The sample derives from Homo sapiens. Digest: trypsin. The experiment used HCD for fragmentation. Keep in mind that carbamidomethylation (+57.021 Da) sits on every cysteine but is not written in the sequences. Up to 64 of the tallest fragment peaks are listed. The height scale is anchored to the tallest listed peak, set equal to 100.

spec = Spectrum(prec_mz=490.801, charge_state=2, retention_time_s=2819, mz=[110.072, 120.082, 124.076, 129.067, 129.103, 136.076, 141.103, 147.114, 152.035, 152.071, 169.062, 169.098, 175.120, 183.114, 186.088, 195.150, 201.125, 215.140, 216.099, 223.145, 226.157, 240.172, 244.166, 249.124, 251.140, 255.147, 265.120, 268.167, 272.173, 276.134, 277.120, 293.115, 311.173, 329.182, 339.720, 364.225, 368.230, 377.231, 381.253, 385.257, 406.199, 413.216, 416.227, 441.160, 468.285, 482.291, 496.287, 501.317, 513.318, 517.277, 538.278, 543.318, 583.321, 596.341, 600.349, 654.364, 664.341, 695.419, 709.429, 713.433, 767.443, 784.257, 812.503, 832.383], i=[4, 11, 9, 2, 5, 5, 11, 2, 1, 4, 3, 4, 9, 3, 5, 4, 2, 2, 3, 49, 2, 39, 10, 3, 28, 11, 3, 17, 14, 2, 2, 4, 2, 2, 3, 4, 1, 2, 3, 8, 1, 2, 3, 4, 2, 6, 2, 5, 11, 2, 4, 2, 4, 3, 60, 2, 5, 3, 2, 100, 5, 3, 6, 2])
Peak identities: 175.120 y1 | 255.147 y2-17 | 272.173 y2 | 368.230 y3-17 | 385.257 y3 | 482.291 parent-17^2+ | 596.341 b5 | 709.429 b6
Possible identities:
#1 [Acetyl]-QPLSKLPR 0.55
Observed mass: 979.587 Da